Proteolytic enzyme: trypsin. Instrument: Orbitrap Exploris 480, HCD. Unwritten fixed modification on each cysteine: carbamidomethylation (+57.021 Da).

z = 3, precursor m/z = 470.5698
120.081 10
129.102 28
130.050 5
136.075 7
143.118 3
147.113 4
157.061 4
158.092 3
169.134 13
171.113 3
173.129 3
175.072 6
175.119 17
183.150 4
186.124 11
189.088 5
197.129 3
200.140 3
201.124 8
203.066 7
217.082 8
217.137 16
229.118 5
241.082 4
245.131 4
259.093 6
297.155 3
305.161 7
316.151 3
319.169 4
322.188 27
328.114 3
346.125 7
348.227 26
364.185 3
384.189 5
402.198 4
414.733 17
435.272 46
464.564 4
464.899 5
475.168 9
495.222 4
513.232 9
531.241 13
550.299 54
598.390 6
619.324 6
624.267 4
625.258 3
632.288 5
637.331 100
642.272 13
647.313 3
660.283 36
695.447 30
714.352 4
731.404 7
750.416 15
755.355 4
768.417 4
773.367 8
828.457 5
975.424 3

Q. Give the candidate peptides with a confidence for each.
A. {"GKSEEELSDLFR": "99%"}

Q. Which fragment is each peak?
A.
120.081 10 Imm-F
129.102 28 ?
130.050 5 ?
136.075 7 ?
143.118 3 ?
147.113 4 ?
157.061 4 ?
158.092 3 y1-NH3
169.134 13 ?
171.113 3 ?
173.129 3 int LS-CO
175.072 6 int SD-CO
175.119 17 y1
183.150 4 ?
186.124 11 b2
189.088 5 int SE-CO
197.129 3 ?
200.140 3 ?
201.124 8 int LS
203.066 7 int SD
217.082 8 int SE
217.137 16 ?
229.118 5 int DL
241.082 4 int EE-H2O
245.131 4 ?
259.093 6 int EE
297.155 3 ?
305.161 7 y2-NH3
316.151 3 int LSD
319.169 4 y5^2
322.188 27 y2
328.114 3 int SEE-H2O
346.125 7 int SEE
348.227 26 ?
364.185 3 ?
384.189 5 b4-H2O
402.198 4 b4
414.733 17 ?
435.272 46 y3
464.564 4 prec-H2O^3
464.899 5 prec-H2O^3+i
475.168 9 int SEEE
495.222 4 ?
513.232 9 b5-H2O
531.241 13 b5
550.299 54 y4
598.390 6 ?
619.324 6 y5-H2O
624.267 4 ?
625.258 3 ?
632.288 5 a6
637.331 100 y5
642.272 13 b6-H2O
647.313 3 ?
660.283 36 b6
695.447 30 ?
714.352 4 ?
731.404 7 ?
750.416 15 y6
755.355 4 b7-H2O
768.417 4 ?
773.367 8 b7
828.457 5 ?
975.424 3 b9

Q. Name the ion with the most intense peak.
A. The ion y5 gives the peak at m/z 637.331; it corresponds to the last 5 residues (SDLFR), charge 1+.

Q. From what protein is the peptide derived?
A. Troponin C, slow skeletal and cardiac muscles (Tnnc1, P19123), residues 91 to 102.

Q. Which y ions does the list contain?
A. y1, y2, y3, y4, y5 and y6.

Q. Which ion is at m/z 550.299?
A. The signal at m/z 550.299 corresponds to y4, namely the last 4 residues (DLFR), charge 1+.